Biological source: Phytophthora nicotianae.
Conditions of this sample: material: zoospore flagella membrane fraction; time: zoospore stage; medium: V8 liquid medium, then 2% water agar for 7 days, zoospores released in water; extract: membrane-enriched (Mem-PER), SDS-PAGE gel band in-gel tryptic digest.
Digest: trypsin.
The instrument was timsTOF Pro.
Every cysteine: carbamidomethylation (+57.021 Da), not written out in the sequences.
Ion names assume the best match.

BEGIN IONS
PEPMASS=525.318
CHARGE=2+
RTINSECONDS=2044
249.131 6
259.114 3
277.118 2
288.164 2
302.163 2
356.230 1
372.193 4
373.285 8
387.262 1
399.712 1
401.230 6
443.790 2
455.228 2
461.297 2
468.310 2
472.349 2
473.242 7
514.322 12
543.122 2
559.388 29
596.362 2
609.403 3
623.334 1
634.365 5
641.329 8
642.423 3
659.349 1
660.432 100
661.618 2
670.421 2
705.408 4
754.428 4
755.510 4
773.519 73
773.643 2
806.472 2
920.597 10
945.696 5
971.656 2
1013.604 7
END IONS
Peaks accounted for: 373.285: y3 +LLK, 472.349: y4 +V, 559.388: y5 +S, 660.432: y6 +T, 773.519: y7 +L, 387.262: y7(2+), 920.597: y8 +F, 277.118: b2 +EF, 642.423: y6-18, 755.510: y7-18, 259.114: b2-18, 372.193: b3-18, 473.242: b4-18, 659.349: b6-18
Proposed sequence: EFLTSVLLK
Match confidence: 0.99
PTMs: none | Theoretical neutral mass: 1048.6168 Da | Matched intensity: 74% | Cleavages seen: 6 of 8 | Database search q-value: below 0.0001 | Observed mass: 1048.621 Da | Residues whose order the peaks leave open: L7-K9